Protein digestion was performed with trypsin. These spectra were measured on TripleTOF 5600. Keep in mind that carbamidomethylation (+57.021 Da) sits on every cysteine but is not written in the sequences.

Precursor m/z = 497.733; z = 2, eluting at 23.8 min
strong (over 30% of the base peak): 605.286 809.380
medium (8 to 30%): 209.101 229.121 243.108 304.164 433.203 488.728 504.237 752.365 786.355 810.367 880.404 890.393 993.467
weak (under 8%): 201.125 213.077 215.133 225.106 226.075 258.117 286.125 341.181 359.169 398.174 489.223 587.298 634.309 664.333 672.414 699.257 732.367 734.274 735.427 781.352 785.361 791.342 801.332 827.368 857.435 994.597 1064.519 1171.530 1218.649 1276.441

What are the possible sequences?
NAGFTAEER
Confidence: firm, 99%

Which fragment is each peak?
- y2, 304.164
- y3, 433.203
- y4, 504.237
- y5, 605.286
- y6, 752.365
- y7, 809.380
- y8, 880.404
- b3, 243.108
- prec-H2O²⁺, 488.728
- prec-NH3²⁺, 489.223

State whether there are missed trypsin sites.
Zero missed sites.

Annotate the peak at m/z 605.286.
Ion: y5. m/z: 605.286. Corresponds to the last 5 residues (TAEER), charge 1+.

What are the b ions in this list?
b3.

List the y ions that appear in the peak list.
y2, y3, y4, y5, y6, y7 and y8.